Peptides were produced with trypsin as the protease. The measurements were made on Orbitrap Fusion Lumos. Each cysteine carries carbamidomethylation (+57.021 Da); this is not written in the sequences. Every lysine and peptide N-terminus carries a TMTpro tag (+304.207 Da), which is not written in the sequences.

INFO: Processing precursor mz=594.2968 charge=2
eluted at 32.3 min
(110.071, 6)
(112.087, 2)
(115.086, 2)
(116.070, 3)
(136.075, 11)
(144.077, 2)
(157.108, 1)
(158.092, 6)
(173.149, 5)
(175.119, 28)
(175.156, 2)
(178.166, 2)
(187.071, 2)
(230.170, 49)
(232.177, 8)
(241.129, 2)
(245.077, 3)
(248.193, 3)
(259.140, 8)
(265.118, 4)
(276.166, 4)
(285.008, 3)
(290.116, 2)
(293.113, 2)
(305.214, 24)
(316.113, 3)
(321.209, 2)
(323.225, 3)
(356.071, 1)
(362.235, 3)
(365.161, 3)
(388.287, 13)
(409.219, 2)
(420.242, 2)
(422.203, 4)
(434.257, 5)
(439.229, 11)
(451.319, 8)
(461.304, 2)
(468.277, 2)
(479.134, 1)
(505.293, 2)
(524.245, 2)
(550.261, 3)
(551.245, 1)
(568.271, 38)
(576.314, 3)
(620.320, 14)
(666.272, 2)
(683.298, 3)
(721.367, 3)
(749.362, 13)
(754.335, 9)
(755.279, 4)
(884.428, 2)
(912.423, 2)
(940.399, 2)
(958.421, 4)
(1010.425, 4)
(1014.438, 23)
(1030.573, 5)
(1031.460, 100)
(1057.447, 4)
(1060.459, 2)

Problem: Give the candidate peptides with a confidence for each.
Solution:
* EADEYTR 0.99

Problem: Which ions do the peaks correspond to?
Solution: 175.12 = y1, 276.17 = y2, 439.23 = y3, 568.27 = y4, 683.30 = y5, 754.34 = y6, 434.26 = b1, 505.29 = b2, 620.32 = b3, 749.36 = b4, 912.42 = b5, 157.11 = y1-18, 158.09 = y1-17, 259.14 = y2-17, 422.20 = y3-17, 550.26 = y4-18, 551.25 = y4-17, 666.27 = y5-17, 721.37 = a4, 884.43 = a5, 316.11 = int. ADE, 112.09 = immonium R-17, 136.08 = immonium Y, 305.21 = intact tag

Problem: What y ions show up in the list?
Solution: y1, y2, y3, y4, y5 and y6.